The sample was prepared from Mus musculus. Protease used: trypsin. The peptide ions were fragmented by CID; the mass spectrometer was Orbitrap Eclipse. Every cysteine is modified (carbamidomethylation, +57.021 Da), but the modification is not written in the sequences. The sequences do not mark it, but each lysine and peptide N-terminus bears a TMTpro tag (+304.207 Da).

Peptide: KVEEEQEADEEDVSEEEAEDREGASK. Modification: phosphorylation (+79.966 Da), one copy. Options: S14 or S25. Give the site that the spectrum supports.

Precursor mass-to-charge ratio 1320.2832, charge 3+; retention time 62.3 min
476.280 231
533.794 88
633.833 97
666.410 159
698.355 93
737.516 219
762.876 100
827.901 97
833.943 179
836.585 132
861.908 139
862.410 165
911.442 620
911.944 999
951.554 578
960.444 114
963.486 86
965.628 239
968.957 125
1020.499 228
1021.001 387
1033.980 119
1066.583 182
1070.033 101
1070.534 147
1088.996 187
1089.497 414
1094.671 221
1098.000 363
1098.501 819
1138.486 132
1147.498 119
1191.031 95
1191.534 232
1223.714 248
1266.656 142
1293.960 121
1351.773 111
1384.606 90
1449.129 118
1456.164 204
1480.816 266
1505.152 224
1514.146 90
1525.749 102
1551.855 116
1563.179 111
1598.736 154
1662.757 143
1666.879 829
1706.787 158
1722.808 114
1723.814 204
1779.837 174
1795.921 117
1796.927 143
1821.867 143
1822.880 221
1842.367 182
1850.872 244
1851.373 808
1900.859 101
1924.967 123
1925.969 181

Position of the modification: S14. Written out: KVEEEQEADEEDVS(+79.97)EEEAEDREGASK. The assignment to S14 agrees with y6(2+) at 476.280, y6 at 951.554 and y7 at 1066.583, while the assignment to S25 does not.

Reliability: 99%
Peak identities:
476.280	y6(2+)
533.794	y7(2+)
633.833	y9(2+)
666.410	y4
698.355	y10(2+)
737.516	b1
762.876	y11(2+)
833.943	b9(2+)
836.585	b2
861.908	y13-H3PO4(2+)
862.410	y13-H3PO4(2+)+i
911.442	y14-H3PO4(2+)
911.944	y14-H3PO4(2+)+i
951.554	y6
965.628	b3
968.957	y15-H3PO4(2+)
1020.499	b12(2+)
1021.001	b12(2+)+i
1066.583	y7
1070.033	b13(2+)
1070.534	b13(2+)+i
1094.671	b4
1098.000	y17-H3PO4(2+)
1098.501	y17-H3PO4(2+)+i
1191.031	y19-H3PO4(2+)
1191.534	y19-H3PO4(2+)+i
1223.714	b5
1266.656	y9
1351.773	b6
1480.816	b7
1551.855	b8
1666.879	b9
1722.808	y13-H3PO4
1723.814	y13-H3PO4+i
1795.921	b10
1796.927	b10+i
1821.867	y14-H3PO4
1822.880	y14-H3PO4+i
1924.967	b11
1925.969	b11+i